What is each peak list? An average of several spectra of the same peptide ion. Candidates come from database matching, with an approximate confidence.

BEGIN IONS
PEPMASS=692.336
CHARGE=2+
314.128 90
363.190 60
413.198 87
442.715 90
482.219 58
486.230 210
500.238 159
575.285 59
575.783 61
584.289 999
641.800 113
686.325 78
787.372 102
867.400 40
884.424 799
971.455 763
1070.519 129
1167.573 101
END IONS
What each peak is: [(314.128, "b3"), (363.190, "y3"), (413.198, "b4"), (442.715, "y7^2"), (482.219, "b5-18"), (486.230, "y8^2"), (575.285, "y10-18^2"), (575.783, "y10-18^2 13C"), (584.289, "y10^2"), (641.800, "y11^2"), (686.325, "y5"), (787.372, "y6"), (867.400, "y7-17"), (971.455, "y8"), (1070.519, "y9"), (1167.573, "y10")]
Top hit: TDPVSPTWHSTR
Certainty: near certain, 99%
Calculated monoisotopic mass: 1382.6579 Da
Intensity explained: 76%
Residues the ladder does not order: W8-H9, S10-R12

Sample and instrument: This one is from Zea mays. Frag. method: CID.